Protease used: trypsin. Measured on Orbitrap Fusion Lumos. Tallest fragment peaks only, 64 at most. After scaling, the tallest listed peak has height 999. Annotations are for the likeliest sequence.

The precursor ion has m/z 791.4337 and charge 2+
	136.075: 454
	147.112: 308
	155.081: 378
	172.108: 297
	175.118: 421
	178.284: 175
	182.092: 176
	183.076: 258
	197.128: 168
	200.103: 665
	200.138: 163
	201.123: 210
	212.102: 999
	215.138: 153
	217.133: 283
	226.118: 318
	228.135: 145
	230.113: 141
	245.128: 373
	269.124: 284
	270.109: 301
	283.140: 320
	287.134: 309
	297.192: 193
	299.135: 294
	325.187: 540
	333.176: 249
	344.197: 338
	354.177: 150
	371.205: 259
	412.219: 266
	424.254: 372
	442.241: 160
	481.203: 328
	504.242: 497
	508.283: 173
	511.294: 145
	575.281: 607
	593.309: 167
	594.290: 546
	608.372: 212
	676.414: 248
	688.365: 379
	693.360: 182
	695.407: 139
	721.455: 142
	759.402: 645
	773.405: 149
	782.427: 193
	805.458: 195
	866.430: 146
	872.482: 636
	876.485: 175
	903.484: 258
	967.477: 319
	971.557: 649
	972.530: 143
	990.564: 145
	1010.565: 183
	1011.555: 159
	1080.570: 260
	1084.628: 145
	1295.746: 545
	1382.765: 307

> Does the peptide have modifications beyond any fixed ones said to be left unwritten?
Negative.

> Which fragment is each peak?
333.176 is y3; 504.242 is y5; 575.281 is y6; 688.365 is y7; 759.402 is y8; 872.482 is y9; 971.557 is y10; 1084.628 is y11; 1295.746 is y13; 1382.765 is y14; 200.103 is b2; 287.134 is b3; 371.205 is y8-H2O 2+; 182.092 is b2-H2O; 183.076 is b2-NH3; 269.124 is b3-H2O; 270.109 is b3-NH3; 481.203 is b5-NH3; 593.309 is b6-H2O; 594.290 is b6-NH3; 693.360 is b7-NH3; 805.458 is b8-H2O; 876.485 is b9-H2O; 990.564 is b10-NH3; 172.108 is a2; 782.427 is prec-H2O 2+; 200.138 is internal-KA; 212.102 is internal-PN; 228.135 is internal-NI; 299.135 is internal-SPN; 325.187 is internal-PNI; 412.219 is internal-SPNI; 424.254 is internal-PNIV

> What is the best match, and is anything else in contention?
{"QASPNIVIALAGNKAD": "high"}

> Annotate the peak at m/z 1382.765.
The signal at m/z 1382.765 corresponds to y14, namely the last 14 residues (SPNIVIALAGNKAD), charge 1+.